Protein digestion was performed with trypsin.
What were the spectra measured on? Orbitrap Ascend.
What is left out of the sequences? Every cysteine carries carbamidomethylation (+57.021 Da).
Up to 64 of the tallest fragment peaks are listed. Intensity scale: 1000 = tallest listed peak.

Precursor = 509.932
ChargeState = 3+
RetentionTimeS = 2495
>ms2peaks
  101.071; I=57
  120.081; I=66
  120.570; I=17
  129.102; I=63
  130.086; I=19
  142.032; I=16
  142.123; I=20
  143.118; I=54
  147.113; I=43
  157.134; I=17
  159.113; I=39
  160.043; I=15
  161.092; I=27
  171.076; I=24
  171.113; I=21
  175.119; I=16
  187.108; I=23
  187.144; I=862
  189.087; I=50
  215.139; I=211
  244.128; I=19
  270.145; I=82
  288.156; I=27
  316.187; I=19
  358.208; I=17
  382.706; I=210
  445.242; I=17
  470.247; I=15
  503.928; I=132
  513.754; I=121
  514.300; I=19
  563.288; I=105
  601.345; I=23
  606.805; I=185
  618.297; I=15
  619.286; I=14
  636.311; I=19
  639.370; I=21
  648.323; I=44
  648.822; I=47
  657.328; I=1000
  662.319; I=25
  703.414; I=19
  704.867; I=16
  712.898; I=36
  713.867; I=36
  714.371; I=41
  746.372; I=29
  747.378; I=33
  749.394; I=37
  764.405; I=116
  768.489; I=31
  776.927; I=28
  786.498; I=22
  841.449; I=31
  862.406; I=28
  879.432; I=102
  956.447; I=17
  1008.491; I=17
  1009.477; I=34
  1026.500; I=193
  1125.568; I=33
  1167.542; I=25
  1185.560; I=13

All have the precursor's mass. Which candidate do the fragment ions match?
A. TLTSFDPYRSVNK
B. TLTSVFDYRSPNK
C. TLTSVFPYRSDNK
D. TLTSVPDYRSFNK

B. Matched fragment ions of the b and y series: 8 for A, 16 for B, 11 for C and 11 for D.

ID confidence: 99%
What each peak is:
y(1)	147.113
y(3)	358.208
y(4)	445.242
y(5)	601.345
y(6)	764.405
y(6)^2	382.706
y(7)	879.432
y(8)	1026.500
y(8)^2	513.754
y(9)	1125.568
y(9)^2	563.288
y(10)^2	606.805
y(11)^2	657.328
y(12)^2	713.867
b(2)	215.139
b(3)	316.187
y(1)-H2O	129.102
y(1)-NH3	130.086
y(2)-NH3	244.128
y(6)-NH3	747.378
y(7)-NH3	862.406
y(8)-H2O	1008.491
y(8)-NH3	1009.477
y(11)-H2O^2	648.323
y(12)-H2O^2	704.867
b(7)-H2O	746.372
a(2)	187.144
precursor-H2O^3	503.928
SV-CO internal	159.113
TS-CO internal	161.092
TS-H2O internal	171.076
SV internal	187.108
TS internal	189.087
TSV-H2O internal	270.145
TSV internal	288.156
immonium F	120.081
y(11)-H2O^2 M+1	648.822
y(12)^2 M+1	714.371